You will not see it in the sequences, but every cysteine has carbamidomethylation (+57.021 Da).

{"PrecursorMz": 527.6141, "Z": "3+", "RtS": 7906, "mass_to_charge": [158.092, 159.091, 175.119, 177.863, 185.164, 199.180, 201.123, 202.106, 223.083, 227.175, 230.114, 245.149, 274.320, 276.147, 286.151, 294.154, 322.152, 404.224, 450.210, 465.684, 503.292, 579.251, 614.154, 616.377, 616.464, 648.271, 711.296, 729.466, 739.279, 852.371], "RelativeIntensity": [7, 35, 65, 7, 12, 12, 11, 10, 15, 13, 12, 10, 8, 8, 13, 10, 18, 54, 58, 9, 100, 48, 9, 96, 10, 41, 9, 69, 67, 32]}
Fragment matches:
y1	175.12
y3	404.22
y4	503.29
y5	616.38
y6	729.47
b2	223.08
b3	322.15
b4	450.21
b5	579.25
b6	739.28
b7	852.37
y1-17	158.09
y2-17	286.15
a3	294.15
int IL-28	199.18
int VT	201.12
int IL	227.18
int TQ	230.11
Peptide: [Formyl]-HGVQECILLVTQR, highly likely, 90%
Error: +4.0 ppm; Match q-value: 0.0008; From protein: Rho guanine nucleotide exchange factor 2 (Arhgef2, Q60875); Species: Mus musculus; Neutral mass: 1579.820 Da; Order taken from the database: H1-G2, T11-Q12

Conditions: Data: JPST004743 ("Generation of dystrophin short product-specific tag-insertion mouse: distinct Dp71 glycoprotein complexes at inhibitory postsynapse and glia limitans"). Sample source (organism): Mus musculus. The study built a mouse with a hemagglutinin (HA) tag inserted specifically into the short dystrophin product Dp71, to follow native Dp71 expression in the brain. Anti-HA pull-downs were used to find Dp71 binding partners in synaptic and glial complexes. The one run deposited comes from the tag-insertion (transgenic) mouse. Proteins were subjected to digestion with trypsin. Fragmentation by HCD; spectra measured on Q Exactive.